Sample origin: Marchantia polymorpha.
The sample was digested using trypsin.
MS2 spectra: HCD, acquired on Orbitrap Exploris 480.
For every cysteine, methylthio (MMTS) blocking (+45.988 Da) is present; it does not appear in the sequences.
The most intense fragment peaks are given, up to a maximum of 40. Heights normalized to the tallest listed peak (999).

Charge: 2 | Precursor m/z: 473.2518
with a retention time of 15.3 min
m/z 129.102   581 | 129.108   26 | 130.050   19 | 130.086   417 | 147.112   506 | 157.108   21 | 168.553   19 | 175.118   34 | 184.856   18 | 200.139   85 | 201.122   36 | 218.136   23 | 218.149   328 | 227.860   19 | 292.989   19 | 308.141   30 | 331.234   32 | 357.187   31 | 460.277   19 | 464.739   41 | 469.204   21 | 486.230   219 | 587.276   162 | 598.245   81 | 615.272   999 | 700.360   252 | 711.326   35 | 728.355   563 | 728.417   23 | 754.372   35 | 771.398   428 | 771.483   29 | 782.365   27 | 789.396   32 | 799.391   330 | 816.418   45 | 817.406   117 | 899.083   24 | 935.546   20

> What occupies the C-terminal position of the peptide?
K, lysine.

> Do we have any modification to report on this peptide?
No, none.

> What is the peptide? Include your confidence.
1) REAEELAK, probability 99%

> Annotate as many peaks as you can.
y1-18 at 129.10, y1-17 at 130.09, y1 at 147.11, y2-18 at 200.14, y2-17 at 201.12, y2 at 218.15, b5(2+) at 308.14, y3 at 331.23, b3 at 357.19, y4 at 460.28, p-17(2+) at 464.74, b4-17 at 469.20, b4 at 486.23, a5 at 587.28, b5-17 at 598.25, b5 at 615.27, a6 at 700.36, b6-17 at 711.33, b6 at 728.36, a7 at 771.40, b7-17 at 782.37, y7 at 789.40, b7 at 799.39

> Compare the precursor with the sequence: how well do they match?
The mass error is -3.9 ppm, as the calculated m/z is 473.2536.

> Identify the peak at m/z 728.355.
The annotation at m/z 728.355 is b6, which stands for the first 6 residues (REAEEL), charge 1+.

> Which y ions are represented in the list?
y1, y2, y3, y4 and y7.

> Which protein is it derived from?
CWF21 domain-containing protein (AXG93_517s1310, A0A176VLH2), residues 206 to 213.